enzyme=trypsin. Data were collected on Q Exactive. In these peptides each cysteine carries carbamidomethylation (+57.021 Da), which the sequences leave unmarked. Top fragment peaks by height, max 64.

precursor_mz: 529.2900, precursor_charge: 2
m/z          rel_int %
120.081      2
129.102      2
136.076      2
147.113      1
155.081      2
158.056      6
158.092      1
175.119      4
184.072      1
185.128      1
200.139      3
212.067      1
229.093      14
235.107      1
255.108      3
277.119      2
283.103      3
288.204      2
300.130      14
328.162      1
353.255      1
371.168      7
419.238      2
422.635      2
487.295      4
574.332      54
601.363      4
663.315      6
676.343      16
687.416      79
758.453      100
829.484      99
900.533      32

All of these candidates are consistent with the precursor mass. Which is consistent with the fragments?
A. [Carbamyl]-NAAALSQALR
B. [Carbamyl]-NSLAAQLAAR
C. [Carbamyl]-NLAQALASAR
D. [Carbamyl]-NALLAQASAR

A, [Carbamyl]-NAAALSQALR. b and y ions matched to peaks: 12 for A, 3 for B, 3 for C and 5 for D.

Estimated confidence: 85%
Assignments:
m/z 758.453: y7
m/z 829.484: y8
m/z 687.416: y6
m/z 574.332: y5
m/z 900.533: y9
m/z 229.093: b2
m/z 300.130: b3
m/z 371.168: b4
m/z 158.056: b1
m/z 175.119: y1
m/z 487.295: y4
m/z 283.103: b3-NH3
m/z 288.204: y2
m/z 158.092: y1-NH3
m/z 212.067: b2-NH3
m/z 185.128: internal AL